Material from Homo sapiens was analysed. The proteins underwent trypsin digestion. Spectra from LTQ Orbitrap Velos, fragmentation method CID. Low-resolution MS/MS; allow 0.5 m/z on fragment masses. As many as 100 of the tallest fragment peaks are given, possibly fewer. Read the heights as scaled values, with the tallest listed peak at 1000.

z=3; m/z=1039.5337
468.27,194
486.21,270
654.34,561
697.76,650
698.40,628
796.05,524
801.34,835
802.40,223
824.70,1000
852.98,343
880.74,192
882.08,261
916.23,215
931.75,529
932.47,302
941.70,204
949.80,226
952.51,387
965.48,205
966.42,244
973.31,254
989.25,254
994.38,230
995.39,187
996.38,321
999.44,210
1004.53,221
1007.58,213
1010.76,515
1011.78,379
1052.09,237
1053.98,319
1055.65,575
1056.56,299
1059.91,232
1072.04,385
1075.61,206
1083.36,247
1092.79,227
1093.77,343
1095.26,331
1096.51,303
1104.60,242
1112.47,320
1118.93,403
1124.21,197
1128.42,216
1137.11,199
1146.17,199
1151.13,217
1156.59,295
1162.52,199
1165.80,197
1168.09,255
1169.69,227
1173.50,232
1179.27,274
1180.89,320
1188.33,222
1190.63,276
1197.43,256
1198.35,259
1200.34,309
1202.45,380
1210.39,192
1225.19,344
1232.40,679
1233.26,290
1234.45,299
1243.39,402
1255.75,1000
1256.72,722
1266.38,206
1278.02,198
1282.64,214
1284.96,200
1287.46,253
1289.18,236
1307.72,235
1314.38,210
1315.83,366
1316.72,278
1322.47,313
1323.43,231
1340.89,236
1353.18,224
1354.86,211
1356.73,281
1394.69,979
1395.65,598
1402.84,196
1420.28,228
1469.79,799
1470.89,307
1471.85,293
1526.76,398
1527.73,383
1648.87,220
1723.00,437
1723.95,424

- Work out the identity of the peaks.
  468.27 y4-H2O; 486.21 y4; 654.34 y6; 697.76 y14++; 796.05 y16++; 824.70 y17++; 931.75 y19++; 1055.65 y11; 1056.56 y11 isotope; 1095.26 y22++; 1156.59 b9; 1232.40 b23++; 1255.75 b10; 1256.72 b10 isotope; 1287.46 y25++; 1356.73 b11; 1394.69 y14; 1395.65 y14 isotope; 1469.79 b12; 1470.89 b12 isotope; 1526.76 b13; 1527.73 b13 isotope; 1723.00 b15; 1723.95 b15 isotope

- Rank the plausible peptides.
  DLEWVERLDVTLGPVPEIGGSEAPAPQNK (prob. 0.99)

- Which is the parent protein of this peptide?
  Probable rRNA-processing protein EBP2 (EBNA1BP2, Q99848), residues 63 to 91.

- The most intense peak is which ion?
  m/z 824.70 is labelled y17++, which refers to the last 17 residues (GPVPEIGGSEAPAPQNK), charge 2+.

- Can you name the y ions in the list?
  y4, y6, y11, y14, y16, y17, y19, y22 and y25.